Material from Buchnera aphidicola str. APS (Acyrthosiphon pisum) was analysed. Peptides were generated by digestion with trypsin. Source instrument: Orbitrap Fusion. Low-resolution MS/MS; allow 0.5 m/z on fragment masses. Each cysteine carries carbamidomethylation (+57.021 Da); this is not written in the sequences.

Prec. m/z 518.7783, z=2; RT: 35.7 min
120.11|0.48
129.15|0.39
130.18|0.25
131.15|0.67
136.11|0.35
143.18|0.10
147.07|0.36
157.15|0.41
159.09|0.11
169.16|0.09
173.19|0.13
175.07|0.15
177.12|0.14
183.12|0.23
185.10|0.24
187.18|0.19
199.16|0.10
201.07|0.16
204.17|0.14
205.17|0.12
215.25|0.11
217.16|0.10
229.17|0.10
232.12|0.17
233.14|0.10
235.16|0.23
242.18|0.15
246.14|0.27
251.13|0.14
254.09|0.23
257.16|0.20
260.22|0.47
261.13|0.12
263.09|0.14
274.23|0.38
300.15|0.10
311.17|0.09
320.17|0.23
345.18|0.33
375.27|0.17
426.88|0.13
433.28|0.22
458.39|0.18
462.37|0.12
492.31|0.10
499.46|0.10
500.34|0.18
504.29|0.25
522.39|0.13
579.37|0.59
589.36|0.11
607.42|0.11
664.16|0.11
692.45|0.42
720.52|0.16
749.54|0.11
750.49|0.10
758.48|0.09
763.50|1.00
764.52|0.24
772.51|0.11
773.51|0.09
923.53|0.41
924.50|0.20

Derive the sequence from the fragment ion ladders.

A neutral mass of 1035.542 Da follows from the precursor at m/z 518.7783 with charge 2+.

Starting from water plus a proton (19.018), the y series reads from the C-terminus:
y1 147.07: +128.05 = K/Q
y2 260.22: +113.15 = L/I
y3 375.27: +115.05 = D
y4 522.39: +147.12 = F
y5 579.37: +56.98 = G
y6 692.45: +113.08 = L/I
y7 763.50: +71.05 = A
y8 923.53: +160.03 = C(+57.02)
Mass difference, last y ion to MH+: 113.02 = L/I

From a start of one proton (1.007), the b ions read from the N-terminal end:
b2 274.23: +273.22 = a gap that fits C(+57.02) + L/I, or S + W (order open)
b3 345.18: +70.95 = A
b4 458.39: +113.21 = L/I

For the matched peptide, LCAIGFDIK, the calculated mass is 1035.542 Da. These steps cannot tell L from I or K from Q.

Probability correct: 99%
Fragment assignments: 120.11 (Imm-F), 129.15 (y1-H2O), 147.07 (y1), 246.14 (a2), 260.22 (y2), 274.23 (b2), 345.18 (b3), 375.27 (y3), 458.39 (b4), 462.37 (y8^2+), 504.29 (y4-H2O), 522.39 (y4), 579.37 (y5), 692.45 (y6), 763.50 (y7), 764.52 (y7 iso1), 923.53 (y8), 924.50 (y8 iso1)